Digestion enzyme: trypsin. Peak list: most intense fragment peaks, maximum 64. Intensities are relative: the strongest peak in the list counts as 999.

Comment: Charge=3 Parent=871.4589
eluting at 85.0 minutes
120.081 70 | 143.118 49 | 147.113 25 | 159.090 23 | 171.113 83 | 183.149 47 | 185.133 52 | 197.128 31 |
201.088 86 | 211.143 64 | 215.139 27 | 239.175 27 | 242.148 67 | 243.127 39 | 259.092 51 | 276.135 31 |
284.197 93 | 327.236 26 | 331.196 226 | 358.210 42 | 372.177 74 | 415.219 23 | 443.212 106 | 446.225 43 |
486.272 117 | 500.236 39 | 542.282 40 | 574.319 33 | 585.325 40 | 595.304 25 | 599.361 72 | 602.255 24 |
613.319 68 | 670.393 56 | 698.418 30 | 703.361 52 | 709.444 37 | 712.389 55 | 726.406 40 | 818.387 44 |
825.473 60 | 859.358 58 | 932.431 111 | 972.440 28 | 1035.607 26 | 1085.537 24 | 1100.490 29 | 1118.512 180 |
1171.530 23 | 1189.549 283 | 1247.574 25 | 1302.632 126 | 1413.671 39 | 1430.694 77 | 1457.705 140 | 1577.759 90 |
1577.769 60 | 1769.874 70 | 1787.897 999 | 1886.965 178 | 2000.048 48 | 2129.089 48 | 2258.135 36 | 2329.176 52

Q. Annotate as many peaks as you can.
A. 120.081 [immonium F]; 143.118 [a2]; 147.113 [y1]; 159.090 [immonium W]; 171.113 [b2]; 183.149 [int PL-CO]; 197.128 [int VP]; 201.088 [int AE]; 211.143 [int PL]; 242.148 [int QI]; 259.092 [int EE]; 276.135 [int FQ]; 284.197 [b3]; 331.196 [y3]; 358.210 [int PLF]; 372.177 [int EEL]; 443.212 [int IAEE]; 446.225 [y4]; 486.272 [int PLFQ]; 574.319 [y5]; 585.325 [a6]; 595.304 [b6-H2O]; 613.319 [b6]; 670.393 [int PLFQIA]; 703.361 [y6]; 726.406 [b7]; 818.387 [y7]; 825.473 [b8]; 932.431 [y8]; 1035.607 [b10]; 1118.512 [y9]; 1171.530 [y10-H2O]; 1189.549 [y10]; 1302.632 [y11]; 1413.671 [y12-NH3]; 1430.694 [y12]; 1577.759 [y13]; 1769.874 [y15-H2O]; 1787.897 [y15]; 1886.965 [y16]; 2000.048 [y17]; 2129.089 [y18]; 2258.135 [y19]; 2329.176 [y20]

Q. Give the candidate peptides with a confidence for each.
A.
#1 IGIAEELVPLFQIAWNDEKDPSK (99%)

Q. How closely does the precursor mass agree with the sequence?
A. We calculate m/z 871.4584, so the error is +0.6 ppm.

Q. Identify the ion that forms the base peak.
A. m/z 1787.897 is labelled y15, which refers to the last 15 residues (PLFQIAWNDEKDPSK), charge 1+.

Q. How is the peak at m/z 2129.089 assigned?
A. m/z 2129.089 is identified as y18, representing the last 18 residues (ELVPLFQIAWNDEKDPSK), charge 1+.

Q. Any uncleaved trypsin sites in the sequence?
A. Missed cleavages: 1; C-terminal to K19.